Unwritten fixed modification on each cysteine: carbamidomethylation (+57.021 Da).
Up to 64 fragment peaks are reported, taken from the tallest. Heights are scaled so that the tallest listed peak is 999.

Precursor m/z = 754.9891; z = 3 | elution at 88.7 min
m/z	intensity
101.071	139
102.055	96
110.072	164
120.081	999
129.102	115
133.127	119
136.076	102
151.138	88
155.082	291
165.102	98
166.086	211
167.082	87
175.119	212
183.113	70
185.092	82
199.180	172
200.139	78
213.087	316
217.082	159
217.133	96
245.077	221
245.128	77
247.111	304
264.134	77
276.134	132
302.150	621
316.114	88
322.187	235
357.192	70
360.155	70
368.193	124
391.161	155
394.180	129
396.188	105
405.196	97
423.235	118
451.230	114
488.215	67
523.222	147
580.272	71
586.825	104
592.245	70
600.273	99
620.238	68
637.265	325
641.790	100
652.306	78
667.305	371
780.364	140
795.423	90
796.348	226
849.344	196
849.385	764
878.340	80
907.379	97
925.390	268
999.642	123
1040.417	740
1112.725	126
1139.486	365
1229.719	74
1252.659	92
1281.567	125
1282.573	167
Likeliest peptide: VM[Oxidation]FENPDFQVDEESEEFR
Match probability: 99%
Could also be: none in contention
Mods: oxidation on M2; Calculated mass: 2261.9423 Da; Cleavages seen: 14 of 17; Measured neutral mass: 2261.945 Da; Residues the ladder does not order: V1-M2, P6-D7, F8-Q9
Matched peaks: 101.071 (Q immonium) | 102.055 (E immonium) | 120.081 (F immonium) | 175.119 (y1) | 183.113 (b2-CH4SO) | 185.092 (int(PD-CO)) | 213.087 (int(PD)) | 217.082 (int(ES)) | 245.077 (int(DE)) | 247.111 (b2) | 276.134 (int(FQ)) | 322.187 (y2) | 360.155 (int(PDF)) | 391.161 (int(FEN)) | 394.180 (b3) | 451.230 (y3) | 488.215 (int(FENP)) | 523.222 (b4) | 580.272 (y4) | 620.238 (b5-NH3) | 637.265 (b5) | 667.305 (y5) | 796.348 (y6) | 849.344 (b7) | 907.379 (y7-H2O) | 925.390 (y7) | 1040.417 (y8) | 1139.486 (y9)

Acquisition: This one is from Homo sapiens. Conditions of this sample: material: T lymphocyte nuclei; extract: TiO2 phosphopeptide enrichment; silac mix: resting vs IL-2 stimulated 5 min. Enzyme used for proteolysis: trypsin. MS2 fragmentation method: HCD.